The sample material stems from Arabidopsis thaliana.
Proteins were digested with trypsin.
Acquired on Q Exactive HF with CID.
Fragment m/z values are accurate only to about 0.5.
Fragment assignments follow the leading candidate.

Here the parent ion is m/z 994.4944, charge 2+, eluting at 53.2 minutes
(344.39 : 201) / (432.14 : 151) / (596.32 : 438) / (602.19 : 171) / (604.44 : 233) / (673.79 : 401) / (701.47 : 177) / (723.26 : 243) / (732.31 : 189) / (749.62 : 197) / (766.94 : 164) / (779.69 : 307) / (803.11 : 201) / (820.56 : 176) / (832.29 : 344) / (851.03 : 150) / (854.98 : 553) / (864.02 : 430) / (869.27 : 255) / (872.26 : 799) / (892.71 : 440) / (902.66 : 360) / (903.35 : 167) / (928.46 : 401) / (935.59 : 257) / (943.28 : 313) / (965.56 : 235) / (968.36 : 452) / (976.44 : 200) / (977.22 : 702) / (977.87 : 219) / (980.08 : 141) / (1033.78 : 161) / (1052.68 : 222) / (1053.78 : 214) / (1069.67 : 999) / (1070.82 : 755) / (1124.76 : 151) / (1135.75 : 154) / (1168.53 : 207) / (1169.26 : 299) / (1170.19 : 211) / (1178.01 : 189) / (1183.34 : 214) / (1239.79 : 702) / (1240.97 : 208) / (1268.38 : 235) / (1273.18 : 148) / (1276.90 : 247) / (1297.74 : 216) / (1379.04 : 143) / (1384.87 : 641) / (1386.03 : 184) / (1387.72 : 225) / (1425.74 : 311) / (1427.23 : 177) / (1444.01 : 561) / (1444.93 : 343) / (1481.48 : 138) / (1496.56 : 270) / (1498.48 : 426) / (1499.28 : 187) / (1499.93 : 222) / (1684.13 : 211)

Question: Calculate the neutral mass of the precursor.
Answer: A neutral mass of 1986.974 Da follows from (m/z − 1.00728) × 2.

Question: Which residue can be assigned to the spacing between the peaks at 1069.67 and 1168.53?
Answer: The two peaks differ by 98.86; this matches valine (V), residue mass 99.07.

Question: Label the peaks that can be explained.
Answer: {"y(6)": 604.44, "y(10)": 1069.67, "y(11) +V": 1168.53, "y(12) +A": 1239.79, "y(14) +GF": 1444.01, "y(16)++ +WI": 872.26, "b(3) +MNW": 432.14, "b(5) +IG": 602.19, "b(6) +F": 749.62, "b(7) +A": 820.56, "b(12)": 1384.87, "b(15) +NAN": 1684.13, "y(9)-NH3": 965.56, "y(10)-NH3": 1052.68, "b(6)-NH3": 732.31, "b(8)-NH3": 902.66, "y(10) isotope": 1070.82, "y(12) isotope": 1240.97, "b(12) isotope": 1386.03, "y(14) isotope": 1444.93}

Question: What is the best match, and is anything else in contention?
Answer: MNWIGFAVSQHLNANASK
ID confidence: 0.99

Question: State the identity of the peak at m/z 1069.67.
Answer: Identity of m/z 1069.67: y(10) - the last 10 residues (SQHLNANASK), charge 1+.

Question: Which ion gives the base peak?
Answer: The ion observed at m/z 1069.67 is y(10). It represents the last 10 residues (SQHLNANASK), charge 1+.